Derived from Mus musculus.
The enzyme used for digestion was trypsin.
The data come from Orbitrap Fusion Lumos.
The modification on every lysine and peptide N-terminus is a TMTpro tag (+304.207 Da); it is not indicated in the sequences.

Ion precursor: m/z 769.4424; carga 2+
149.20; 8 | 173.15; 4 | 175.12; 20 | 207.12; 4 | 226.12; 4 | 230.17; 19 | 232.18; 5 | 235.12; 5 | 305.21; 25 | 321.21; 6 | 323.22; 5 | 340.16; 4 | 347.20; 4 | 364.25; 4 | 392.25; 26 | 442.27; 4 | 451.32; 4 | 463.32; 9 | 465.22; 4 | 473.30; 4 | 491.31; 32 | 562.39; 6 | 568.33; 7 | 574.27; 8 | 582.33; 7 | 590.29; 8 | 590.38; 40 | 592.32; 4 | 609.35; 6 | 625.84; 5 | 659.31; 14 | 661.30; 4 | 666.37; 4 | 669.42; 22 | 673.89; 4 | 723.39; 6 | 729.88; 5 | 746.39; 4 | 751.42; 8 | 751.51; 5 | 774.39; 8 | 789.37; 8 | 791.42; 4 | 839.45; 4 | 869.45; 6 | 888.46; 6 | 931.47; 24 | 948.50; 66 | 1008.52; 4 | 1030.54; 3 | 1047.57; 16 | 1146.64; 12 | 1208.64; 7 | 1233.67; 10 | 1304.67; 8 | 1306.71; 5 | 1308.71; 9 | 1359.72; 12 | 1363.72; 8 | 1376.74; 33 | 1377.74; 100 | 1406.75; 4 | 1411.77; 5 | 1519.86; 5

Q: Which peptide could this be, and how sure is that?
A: SVVPQGGPHSLR
ID confidence: high

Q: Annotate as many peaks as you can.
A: y9 948.50; b3 590.38; b2 491.31; b1 392.25; tag ion 305.21; y9-NH3 931.47; y1 175.12; y10 1047.57; y11 1146.64; a2 463.32; PQGGPH internal 574.27; b9^2+ 582.33; a3 562.39; y7 723.39; y5 609.35; PH internal 235.12; b10^2+ 625.84; PQGG internal 340.16; PH-CO internal 207.12; a1 364.25; y6 666.37; b2-H2O 473.30; y5-NH3 592.32; PQ internal 226.12; y10-NH3 1030.54

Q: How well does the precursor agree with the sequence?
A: Error in ppm: +0.3 (calculated m/z 769.4421).

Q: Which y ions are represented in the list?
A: y1, y5, y6, y7, y9, y10 and y11.